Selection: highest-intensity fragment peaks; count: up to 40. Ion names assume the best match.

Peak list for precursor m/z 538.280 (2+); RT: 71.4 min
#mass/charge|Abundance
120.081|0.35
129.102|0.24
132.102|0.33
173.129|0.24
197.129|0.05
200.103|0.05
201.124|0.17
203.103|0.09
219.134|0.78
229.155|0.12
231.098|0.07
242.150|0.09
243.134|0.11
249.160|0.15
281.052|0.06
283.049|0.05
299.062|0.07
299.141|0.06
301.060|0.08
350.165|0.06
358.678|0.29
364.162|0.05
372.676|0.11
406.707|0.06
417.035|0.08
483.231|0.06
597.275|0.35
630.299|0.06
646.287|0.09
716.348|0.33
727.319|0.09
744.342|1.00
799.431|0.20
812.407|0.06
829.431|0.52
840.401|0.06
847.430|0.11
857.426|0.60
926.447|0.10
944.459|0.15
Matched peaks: [(744.342, "b6"), (219.134, "y2"), (857.426, "b7"), (829.431, "a7"), (120.081, "imm(F)"), (597.275, "b5"), (716.348, "a6"), (132.102, "y1"), (201.124, "y2-18"), (944.459, "b8"), (372.676, "b6^2"), (847.430, "y7-17"), (926.447, "b8-18"), (727.319, "b6-17"), (840.401, "b7-17"), (299.141, "b5^2"), (630.299, "internal PRDNF"), (483.231, "b4"), (364.162, "b6-17^2")]
Candidate sequences:
1. NPRDNFLSL (prob. 0.99)
PTMs: none | Chemical formula: C47H74N14O15 | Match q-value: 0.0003 | Protein's organism: Homo sapiens | Precursor neutral mass: 1074.545 Da

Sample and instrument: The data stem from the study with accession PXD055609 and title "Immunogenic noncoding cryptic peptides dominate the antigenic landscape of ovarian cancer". Organism of origin: Homo sapiens. Sample details: clinical group: metastatic ovarian cancer; extract: HLA class I immunopeptidome. Protease: none. Which instrument and fragmentation? Orbitrap Eclipse and HCD.